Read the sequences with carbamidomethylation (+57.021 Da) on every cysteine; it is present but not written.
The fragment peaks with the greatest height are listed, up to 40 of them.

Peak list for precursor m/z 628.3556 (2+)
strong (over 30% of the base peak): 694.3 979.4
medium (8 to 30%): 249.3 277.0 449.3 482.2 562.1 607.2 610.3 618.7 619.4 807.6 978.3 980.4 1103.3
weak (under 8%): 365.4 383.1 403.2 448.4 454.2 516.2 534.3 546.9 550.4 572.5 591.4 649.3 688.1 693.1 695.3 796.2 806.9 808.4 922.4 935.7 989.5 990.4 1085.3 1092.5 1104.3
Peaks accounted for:
m/z 365.4: y3 +VLK[+6.0201]
m/z 550.4: y5 +GQ
m/z 607.2: y6 +G
m/z 694.3: y7 +S
m/z 807.6: y8 +L
m/z 922.4: y9 +D
m/z 979.4: y10 +G
m/z 1092.5: y11 +L
m/z 546.9: y11^2
m/z 277.0: b2 +YL
m/z 562.1: b5 +GDL
m/z 649.3: b6 +S
m/z 990.4: b10
m/z 534.3: a5
m/z 619.4: precursor-H2O^2
m/z 695.3: y7+i
m/z 808.4: y8+i
m/z 980.4: y10+i
Best hit: YLGDLSGGQVLK[+6.0201]
Probability correct: 99%
Modified residues: a heavy SILAC label on K12 | Mass error: +4.1 ppm | Intensity explained: 67% | Protein: Heme oxygenase 1 (Hmox1, P14901) | Species: Mus musculus | Neutral mass: 1254.697 Da

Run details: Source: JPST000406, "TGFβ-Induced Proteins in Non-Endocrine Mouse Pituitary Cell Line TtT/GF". Sample: Mus musculus. Recorded for this sample: strain: TtT/GF; material: cultured cells; silac mix: vehicle (light) and SB431542 TGFβ receptor I inhibitor (heavy); fraction: fraction 8. The proteins underwent trypsin digestion. Recorded on LTQ Orbitrap. The fragment scans are low resolution (about ±0.5 m/z).